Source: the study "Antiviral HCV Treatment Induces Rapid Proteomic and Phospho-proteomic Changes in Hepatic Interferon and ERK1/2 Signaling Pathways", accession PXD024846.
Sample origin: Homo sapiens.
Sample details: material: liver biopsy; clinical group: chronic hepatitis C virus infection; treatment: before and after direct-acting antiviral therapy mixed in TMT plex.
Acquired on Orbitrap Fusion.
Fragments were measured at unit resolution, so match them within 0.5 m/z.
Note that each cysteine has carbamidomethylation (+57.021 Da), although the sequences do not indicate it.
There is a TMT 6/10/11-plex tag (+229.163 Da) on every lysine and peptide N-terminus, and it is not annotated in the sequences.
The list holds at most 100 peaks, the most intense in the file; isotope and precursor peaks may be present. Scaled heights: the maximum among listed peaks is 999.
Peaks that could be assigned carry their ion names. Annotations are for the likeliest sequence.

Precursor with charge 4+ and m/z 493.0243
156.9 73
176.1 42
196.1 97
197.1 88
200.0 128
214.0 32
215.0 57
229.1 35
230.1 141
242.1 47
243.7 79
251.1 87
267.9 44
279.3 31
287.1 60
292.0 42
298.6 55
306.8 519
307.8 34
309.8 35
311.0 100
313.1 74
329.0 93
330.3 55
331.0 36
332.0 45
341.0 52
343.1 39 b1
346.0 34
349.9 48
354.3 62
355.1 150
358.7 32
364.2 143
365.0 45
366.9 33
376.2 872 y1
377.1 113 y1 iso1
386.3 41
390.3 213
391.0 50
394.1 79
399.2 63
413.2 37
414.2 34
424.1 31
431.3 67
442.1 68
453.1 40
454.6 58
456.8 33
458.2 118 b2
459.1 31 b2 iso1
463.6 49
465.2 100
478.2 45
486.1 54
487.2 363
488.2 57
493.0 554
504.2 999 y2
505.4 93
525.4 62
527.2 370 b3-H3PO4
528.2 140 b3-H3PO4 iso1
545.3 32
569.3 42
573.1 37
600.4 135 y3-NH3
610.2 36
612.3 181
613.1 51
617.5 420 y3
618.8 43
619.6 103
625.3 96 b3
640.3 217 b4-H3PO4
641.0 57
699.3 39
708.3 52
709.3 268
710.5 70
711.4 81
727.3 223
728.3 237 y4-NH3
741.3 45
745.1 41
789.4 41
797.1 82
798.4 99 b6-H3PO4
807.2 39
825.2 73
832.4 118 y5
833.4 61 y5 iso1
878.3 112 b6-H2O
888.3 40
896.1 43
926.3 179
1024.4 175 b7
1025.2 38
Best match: IDS[Phospho]LSAQLSQLQK
Estimated probability: 90%
Not ruled out: IDSLS[Phospho]AQLSQLQK (prob. 10%)
The site of the modification is ambiguous.
Modified residues: phosphorylation on S3; Elemental formula: C77[13C]8H148N19[15N]2O29P; Calculated mass: 1968.0699 Da; Error: -0.9 ppm; Matched intensity: 39%; Cleavages seen: 8 of 12; Protein match: Prelamin-A/C (LMNA, P02545); Position in protein: 299-311; Protein's organism: Homo sapiens